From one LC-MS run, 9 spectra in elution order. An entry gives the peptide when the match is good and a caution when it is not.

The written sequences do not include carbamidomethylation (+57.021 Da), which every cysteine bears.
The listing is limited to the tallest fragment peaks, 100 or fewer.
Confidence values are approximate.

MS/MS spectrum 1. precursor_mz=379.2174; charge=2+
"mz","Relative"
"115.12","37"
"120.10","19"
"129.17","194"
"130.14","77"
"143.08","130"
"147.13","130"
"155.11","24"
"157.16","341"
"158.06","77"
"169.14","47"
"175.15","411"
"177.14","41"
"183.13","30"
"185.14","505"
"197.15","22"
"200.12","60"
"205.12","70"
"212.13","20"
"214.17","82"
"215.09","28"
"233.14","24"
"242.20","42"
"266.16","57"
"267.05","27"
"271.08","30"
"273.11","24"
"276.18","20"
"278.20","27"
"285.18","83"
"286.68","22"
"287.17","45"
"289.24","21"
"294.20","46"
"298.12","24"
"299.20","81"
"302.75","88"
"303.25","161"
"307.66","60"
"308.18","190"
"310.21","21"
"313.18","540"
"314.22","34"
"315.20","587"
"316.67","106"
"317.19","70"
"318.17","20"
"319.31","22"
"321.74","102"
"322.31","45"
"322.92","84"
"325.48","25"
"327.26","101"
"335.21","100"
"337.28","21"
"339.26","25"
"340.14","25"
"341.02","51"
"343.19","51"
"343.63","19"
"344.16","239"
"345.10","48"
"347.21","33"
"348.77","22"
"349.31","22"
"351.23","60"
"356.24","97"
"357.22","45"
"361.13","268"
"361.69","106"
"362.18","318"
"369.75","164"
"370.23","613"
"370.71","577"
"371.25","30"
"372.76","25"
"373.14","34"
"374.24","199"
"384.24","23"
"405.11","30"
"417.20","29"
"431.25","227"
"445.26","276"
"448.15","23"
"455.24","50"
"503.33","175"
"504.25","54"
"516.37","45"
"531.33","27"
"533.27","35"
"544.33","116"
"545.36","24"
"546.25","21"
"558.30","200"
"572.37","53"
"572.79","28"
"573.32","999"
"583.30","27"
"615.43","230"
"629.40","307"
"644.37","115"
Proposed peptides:
* LAGAAAQR, probability 80%
* ALQAAGAR, probability 20%
Different peptides fit this precursor.
Identified fragments (first sequence):
* 157.16 = a2
* 175.15 = y1
* 185.14 = b2
* 214.17 = a3
* 242.20 = b3
* 285.18 = y2-H2O or a4
* 303.25 = y2
* 313.18 = b4
* 356.24 = y3-H2O or a5
* 370.23 = parent-H2O++
* 374.24 = y3
* 384.24 = b5
* 445.26 = y4
* 455.24 = b6
* 516.37 = y5
* 573.32 = y6
* 583.30 = b7
* 644.37 = y7

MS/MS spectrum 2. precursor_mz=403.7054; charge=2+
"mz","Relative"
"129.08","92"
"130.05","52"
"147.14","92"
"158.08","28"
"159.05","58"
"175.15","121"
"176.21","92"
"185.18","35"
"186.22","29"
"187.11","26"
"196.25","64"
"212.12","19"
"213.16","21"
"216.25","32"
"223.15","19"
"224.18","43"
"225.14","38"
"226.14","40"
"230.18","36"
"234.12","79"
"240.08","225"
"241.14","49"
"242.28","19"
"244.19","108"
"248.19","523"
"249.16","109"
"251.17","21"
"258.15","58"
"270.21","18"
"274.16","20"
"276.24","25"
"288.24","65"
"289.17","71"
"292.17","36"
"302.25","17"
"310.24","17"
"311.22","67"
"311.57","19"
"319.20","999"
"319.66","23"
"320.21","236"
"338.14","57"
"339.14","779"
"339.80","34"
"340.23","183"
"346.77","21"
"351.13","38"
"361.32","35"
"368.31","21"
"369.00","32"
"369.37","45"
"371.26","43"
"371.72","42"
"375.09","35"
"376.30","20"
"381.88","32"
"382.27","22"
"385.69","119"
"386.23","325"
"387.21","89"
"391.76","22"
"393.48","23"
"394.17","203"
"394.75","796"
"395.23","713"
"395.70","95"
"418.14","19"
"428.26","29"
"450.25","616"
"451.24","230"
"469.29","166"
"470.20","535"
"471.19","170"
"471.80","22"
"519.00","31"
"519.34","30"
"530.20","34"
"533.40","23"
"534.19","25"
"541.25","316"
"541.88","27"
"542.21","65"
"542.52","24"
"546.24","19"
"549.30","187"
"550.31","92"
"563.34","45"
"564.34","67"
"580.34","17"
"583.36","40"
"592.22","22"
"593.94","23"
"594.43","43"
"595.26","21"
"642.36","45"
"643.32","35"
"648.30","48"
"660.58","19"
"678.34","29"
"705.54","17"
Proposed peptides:
* EQVMATK, probability 99%
Matched intensity: 52%
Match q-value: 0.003
Order not shown by the fragments: E1-Q2
Identified fragments:
* 129.08 = y1-H2O
* 147.14 = y1
* 240.08 = b2-H2O
* 248.19 = y2
* 258.15 = b2
* 319.20 = y3
* 339.14 = b3-H2O or y6++
* 394.75 = parent-H2O++
* 450.25 = y4
* 451.24 = y4 13C
* 470.20 = b4-H2O
* 541.25 = b5-H2O
* 549.30 = y5
* 550.31 = y5 13C
* 642.36 = b6-H2O

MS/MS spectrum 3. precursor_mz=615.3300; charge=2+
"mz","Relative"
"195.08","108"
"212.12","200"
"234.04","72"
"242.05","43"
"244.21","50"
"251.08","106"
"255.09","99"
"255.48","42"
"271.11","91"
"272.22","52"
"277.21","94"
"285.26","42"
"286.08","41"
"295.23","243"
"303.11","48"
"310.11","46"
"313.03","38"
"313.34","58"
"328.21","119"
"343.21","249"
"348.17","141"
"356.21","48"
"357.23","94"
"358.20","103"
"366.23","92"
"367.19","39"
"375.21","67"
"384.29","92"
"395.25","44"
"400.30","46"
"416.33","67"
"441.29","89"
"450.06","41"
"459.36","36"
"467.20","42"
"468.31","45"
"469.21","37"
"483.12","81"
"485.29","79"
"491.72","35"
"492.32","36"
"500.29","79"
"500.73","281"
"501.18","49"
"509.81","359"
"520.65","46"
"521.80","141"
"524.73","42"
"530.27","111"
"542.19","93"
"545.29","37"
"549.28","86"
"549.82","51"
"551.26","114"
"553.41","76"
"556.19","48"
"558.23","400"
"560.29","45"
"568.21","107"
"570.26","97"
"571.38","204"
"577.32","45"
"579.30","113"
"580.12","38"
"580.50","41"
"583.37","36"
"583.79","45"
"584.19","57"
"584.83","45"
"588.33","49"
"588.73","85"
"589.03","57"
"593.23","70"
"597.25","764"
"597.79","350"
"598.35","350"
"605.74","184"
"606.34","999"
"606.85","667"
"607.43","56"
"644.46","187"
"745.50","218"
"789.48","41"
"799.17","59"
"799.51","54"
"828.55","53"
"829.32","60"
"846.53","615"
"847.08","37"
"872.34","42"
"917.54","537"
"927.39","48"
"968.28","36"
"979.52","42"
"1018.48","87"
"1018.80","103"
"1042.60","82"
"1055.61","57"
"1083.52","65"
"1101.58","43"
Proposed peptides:
* NPTATTNNLRK, probability 99%
Matched intensity: 40%
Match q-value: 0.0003
Order not shown by the fragments: none
Identified fragments:
* 195.08 = b2-NH3
* 212.12 = b2
* 295.23 = b3-H2O
* 356.21 = a4
* 366.23 = b4-H2O
* 384.29 = b4
* 416.33 = y3
* 467.20 = b5-H2O
* 468.31 = b5-NH3
* 485.29 = b5
* 509.81 = y9++
* 530.27 = y4
* 558.23 = y10++
* 568.21 = b6-H2O
* 606.34 = parent-H2O++
* 644.46 = y5
* 745.50 = y6
* 828.55 = y7-H2O
* 846.53 = y7
* 917.54 = y8
* 927.39 = b9
* 1018.48 = y9
* 1055.61 = a10
* 1083.52 = b10

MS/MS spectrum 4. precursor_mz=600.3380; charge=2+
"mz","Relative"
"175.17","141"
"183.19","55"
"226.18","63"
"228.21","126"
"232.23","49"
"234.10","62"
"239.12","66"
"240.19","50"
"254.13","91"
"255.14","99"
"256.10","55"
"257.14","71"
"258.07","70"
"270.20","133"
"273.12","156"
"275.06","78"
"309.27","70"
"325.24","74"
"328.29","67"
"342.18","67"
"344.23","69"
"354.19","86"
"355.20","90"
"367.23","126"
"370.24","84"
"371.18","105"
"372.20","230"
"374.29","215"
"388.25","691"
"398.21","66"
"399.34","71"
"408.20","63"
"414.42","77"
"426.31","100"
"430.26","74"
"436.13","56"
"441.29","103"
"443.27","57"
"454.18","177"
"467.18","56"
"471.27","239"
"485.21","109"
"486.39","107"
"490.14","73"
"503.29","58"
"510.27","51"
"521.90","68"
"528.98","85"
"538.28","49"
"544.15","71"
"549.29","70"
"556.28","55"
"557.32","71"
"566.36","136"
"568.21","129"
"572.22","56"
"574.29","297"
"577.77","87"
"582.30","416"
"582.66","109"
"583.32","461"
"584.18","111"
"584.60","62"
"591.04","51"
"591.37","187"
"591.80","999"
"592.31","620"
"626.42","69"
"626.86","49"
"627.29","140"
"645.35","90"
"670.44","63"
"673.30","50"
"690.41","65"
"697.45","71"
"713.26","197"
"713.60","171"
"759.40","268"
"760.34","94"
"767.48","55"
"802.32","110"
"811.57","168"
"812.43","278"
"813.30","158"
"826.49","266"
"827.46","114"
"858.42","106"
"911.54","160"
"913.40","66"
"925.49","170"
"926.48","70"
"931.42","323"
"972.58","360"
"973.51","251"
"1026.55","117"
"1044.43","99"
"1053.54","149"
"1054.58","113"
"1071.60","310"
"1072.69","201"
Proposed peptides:
* KVNVNAAEVQK, probability 99%
Matched intensity: 33%
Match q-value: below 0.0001
Order not shown by the fragments: none
Identified fragments:
* 228.21 = b2
* 257.14 = y2-H2O
* 275.06 = y2
* 325.24 = b3-NH3
* 342.18 = b3
* 374.29 = y3
* 441.29 = b4
* 503.29 = y4
* 538.28 = b5-NH3
* 556.28 = y5-H2O
* 557.32 = y5-NH3
* 574.29 = y5
* 591.37 = parent-H2O++
* 592.31 = parent-NH3++
* 626.42 = b6
* 645.35 = y6
* 697.45 = b7
* 759.40 = y7
* 760.34 = y7 13C
* 826.49 = b8
* 827.46 = b8 13C
* 858.42 = y8
* 925.49 = b9
* 926.48 = b9 13C
* 972.58 = y9
* 973.51 = y9 13C
* 1053.54 = b10
* 1071.60 = y10
* 1072.69 = y10 13C

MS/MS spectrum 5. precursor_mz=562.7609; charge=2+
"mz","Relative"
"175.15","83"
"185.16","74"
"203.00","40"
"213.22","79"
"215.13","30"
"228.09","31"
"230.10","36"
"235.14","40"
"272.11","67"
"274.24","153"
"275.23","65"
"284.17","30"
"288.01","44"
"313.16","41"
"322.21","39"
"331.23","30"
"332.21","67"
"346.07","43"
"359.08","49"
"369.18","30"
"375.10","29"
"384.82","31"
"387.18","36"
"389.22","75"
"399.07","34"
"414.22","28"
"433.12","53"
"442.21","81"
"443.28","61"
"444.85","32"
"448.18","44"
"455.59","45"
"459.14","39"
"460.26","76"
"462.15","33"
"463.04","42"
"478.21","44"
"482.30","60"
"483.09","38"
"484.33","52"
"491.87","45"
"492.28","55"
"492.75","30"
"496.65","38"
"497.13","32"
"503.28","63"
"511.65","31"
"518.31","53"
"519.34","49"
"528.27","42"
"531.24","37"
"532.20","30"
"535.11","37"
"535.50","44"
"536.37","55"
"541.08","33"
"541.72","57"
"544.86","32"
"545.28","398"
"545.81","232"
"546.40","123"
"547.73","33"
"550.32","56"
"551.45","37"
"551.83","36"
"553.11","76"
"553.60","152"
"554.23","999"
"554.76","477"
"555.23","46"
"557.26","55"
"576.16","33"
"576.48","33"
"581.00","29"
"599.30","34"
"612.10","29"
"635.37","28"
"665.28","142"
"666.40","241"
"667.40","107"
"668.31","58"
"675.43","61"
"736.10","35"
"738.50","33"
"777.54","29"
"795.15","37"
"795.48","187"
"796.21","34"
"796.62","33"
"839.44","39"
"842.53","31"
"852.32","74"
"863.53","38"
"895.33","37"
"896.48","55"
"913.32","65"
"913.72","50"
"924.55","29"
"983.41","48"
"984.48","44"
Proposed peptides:
* AASTEFEDVR, probability 99%
Matched intensity: 13%
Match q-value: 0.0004
Order not shown by the fragments: A1-S3
Identified fragments:
* 175.15 = y1
* 230.10 = b3
* 274.24 = y2
* 313.16 = b4-H2O
* 331.23 = b4
* 389.22 = y3
* 442.21 = b5-H2O
* 460.26 = b5
* 518.31 = y4
* 553.60 = parent-H2O++
* 665.28 = y5

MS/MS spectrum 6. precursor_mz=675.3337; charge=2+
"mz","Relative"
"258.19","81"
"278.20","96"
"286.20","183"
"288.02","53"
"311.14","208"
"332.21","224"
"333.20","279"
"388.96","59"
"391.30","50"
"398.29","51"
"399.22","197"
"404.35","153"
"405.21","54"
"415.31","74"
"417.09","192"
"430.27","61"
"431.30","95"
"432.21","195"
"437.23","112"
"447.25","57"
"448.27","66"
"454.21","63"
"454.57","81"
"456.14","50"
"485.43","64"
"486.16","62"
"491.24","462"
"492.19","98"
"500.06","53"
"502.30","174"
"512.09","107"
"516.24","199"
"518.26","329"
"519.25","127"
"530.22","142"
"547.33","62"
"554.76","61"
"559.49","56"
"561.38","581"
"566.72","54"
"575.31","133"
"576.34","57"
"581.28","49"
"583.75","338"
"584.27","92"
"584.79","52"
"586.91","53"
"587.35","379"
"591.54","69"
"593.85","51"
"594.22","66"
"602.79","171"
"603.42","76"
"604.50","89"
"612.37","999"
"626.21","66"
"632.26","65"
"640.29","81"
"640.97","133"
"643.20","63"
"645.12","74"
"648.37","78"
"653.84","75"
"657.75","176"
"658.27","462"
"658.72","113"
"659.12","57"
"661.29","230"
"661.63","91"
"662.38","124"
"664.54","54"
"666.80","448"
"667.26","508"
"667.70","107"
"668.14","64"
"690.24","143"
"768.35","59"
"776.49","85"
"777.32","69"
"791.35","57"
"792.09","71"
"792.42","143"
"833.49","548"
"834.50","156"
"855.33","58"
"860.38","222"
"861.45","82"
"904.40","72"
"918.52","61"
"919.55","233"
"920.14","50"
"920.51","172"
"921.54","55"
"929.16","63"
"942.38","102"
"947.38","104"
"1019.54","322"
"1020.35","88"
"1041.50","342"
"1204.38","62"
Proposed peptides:
* FALVKEDDAGER, probability 90%
Matched intensity: 16%
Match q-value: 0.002
Order not shown by the fragments: F1-L3, E6-D7, A9-R12
Identified fragments:
* 286.20 = y2-H2O
* 332.21 = b3
* 431.30 = b4
* 432.21 = y4
* 530.22 = y5-NH3
* 547.33 = y5
* 559.49 = b5
* 666.80 = parent-H2O++
* 667.26 = parent-NH3++
* 791.35 = y7
* 918.52 = b8
* 919.55 = y8

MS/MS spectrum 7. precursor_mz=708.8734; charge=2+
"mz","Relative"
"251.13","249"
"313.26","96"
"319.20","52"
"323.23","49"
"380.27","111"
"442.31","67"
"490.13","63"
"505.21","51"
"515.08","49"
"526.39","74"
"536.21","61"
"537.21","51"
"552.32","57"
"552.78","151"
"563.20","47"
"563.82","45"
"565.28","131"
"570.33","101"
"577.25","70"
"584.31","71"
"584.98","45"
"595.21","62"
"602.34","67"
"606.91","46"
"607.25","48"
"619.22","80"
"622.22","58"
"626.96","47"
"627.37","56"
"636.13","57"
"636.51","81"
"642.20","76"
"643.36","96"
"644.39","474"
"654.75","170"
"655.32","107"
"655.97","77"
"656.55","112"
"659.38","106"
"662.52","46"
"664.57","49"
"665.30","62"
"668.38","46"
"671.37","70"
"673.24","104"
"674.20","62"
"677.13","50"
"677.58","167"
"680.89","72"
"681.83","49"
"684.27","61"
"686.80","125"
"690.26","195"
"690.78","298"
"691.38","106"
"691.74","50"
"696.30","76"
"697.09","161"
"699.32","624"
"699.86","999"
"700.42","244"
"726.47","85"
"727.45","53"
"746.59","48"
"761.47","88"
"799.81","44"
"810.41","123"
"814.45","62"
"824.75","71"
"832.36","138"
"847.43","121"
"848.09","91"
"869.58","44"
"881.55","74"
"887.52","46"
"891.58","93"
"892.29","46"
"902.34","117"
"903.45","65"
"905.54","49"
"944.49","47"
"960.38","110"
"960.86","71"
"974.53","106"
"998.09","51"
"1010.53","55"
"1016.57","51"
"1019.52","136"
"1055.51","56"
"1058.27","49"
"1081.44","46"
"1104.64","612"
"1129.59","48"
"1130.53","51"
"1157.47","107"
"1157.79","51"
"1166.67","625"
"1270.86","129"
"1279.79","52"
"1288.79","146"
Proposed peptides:
* HLFQTLTATAGEK, probability 99%
Matched intensity: 25%
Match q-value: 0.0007
Order not shown by the fragments: T7-A8, T9-E12
Identified fragments:
* 251.13 = b2
* 380.27 = b3-H2O
* 505.21 = y5
* 526.39 = b4
* 627.37 = b5
* 659.38 = y7-H2O
* 677.58 = y7
* 699.86 = parent-H2O++
* 891.58 = y9
* 1019.52 = y10
* 1166.67 = y11
* 1270.86 = b12
* 1279.79 = y12

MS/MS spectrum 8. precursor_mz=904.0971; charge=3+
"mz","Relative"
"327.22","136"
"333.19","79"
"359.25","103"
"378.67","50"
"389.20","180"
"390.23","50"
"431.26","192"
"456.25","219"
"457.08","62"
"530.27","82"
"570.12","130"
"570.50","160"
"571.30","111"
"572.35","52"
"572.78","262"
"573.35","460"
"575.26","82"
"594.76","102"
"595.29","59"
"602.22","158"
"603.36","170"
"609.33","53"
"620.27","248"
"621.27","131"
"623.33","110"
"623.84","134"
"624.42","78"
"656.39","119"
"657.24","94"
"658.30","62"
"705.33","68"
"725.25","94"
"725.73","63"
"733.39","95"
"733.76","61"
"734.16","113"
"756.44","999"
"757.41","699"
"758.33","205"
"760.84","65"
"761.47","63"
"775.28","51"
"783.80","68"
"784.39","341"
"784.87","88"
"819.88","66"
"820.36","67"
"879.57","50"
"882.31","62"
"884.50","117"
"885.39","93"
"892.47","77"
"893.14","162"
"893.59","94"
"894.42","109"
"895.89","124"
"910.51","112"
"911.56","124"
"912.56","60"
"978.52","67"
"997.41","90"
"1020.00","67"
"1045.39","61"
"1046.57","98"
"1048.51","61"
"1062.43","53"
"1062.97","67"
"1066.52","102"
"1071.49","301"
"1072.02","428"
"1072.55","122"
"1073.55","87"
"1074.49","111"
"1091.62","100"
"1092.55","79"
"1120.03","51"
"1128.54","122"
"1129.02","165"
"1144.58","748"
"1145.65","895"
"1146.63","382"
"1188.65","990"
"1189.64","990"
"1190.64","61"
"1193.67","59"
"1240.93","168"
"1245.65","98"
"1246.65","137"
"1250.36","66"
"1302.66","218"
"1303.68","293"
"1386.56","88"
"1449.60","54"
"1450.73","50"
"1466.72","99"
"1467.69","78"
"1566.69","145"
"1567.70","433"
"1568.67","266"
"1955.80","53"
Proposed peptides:
* NVLENPGWYTQYTPYQPEVAQGR, probability 99%
Matched intensity: 25%
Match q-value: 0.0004
Order not shown by the fragments: N1-L3, P6-W8, T10-Q11, P14-Y15, P17-E18, A20-R23
Identified fragments:
* 327.22 = b3
* 378.67 = y7++
* 431.26 = y4
* 456.25 = b4
* 457.08 = b4 13C
* 530.27 = y5
* 572.78 = y10++
* 623.33 = y11++
* 705.33 = y12++
* 733.39 = b12++
* 756.44 = y7
* 783.80 = b13++
* 819.88 = y14++
* 884.50 = y8
* 910.51 = b8
* 1071.49 = y18++
* 1144.58 = y10
* 1245.65 = y11
* 1302.66 = b11
* 1566.69 = b13

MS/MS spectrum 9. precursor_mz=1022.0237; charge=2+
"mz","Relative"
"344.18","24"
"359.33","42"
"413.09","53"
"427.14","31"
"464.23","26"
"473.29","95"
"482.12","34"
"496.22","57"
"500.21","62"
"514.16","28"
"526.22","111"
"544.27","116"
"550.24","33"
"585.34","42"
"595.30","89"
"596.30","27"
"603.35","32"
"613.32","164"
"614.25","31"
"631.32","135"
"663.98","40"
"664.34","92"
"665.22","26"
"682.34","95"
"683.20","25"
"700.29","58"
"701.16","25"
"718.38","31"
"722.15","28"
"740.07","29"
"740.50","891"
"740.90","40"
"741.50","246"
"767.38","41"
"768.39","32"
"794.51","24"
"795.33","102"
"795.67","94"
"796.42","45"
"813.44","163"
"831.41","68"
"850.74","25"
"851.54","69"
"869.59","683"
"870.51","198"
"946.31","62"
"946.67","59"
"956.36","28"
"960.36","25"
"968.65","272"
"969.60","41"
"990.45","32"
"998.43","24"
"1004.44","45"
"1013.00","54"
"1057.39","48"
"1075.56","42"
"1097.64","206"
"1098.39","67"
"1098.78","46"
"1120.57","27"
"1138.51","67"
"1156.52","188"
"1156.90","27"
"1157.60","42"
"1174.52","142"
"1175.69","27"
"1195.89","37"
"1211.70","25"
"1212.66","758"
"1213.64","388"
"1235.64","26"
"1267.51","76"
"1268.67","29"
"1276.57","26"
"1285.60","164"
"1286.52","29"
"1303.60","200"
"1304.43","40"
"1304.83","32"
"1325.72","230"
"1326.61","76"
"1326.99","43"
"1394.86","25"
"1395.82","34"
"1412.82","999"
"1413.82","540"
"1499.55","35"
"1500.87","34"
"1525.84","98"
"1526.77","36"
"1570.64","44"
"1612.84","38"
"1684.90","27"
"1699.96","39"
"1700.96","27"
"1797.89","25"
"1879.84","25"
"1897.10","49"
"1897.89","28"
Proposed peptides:
* EDVSSISIDEVEPVANIVK, probability 99%
Matched intensity: 77%
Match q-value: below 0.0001
Order not shown by the fragments: E1-V3, P13-V14, V18-K19
Identified fragments:
* 344.18 = b3
* 359.33 = y3
* 413.09 = b4-H2O
* 473.29 = y4
* 500.21 = b5-H2O
* 526.22 = y5-H2O
* 544.27 = y5
* 603.35 = a6
* 613.32 = b6-H2O
* 631.32 = b6
* 700.29 = b7-H2O
* 701.16 = b7-H2O 13C
* 718.38 = b7
* 740.50 = y7
* 813.44 = b8-H2O
* 831.41 = b8
* 851.54 = y8-H2O
* 869.59 = y8
* 870.51 = y8 13C
* 946.31 = b9
* 968.65 = y9
* 969.60 = y9 13C
* 1013.00 = parent-H2O++
* 1057.39 = b10-H2O
* 1075.56 = b10
* 1097.64 = y10
* 1156.52 = b11-H2O
* 1174.52 = b11
* 1175.69 = b11 13C
* 1212.66 = y11
* 1213.64 = y11 13C
* 1285.60 = b12-H2O
* 1286.52 = b12-H2O 13C
* 1303.60 = b12
* 1304.43 = b12 13C
* 1325.72 = y12
* 1326.61 = y12 13C
* 1394.86 = y13-H2O
* 1395.82 = y13-NH3
* 1412.82 = y13
* 1413.82 = y13 13C
* 1525.84 = y14
* 1526.77 = y14 13C
* 1570.64 = b15
* 1612.84 = y15
* 1684.90 = b16
* 1699.96 = y16
* 1700.96 = y16 13C
* 1797.89 = b17
* 1879.84 = b18-NH3

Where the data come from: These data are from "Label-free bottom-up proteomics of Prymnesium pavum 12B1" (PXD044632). Sample: Prymnesium parvum. Cleaved with trypsin. Setup: Orbitrap Fusion, CID. Expect fragment mass errors of up to 0.5 m/z.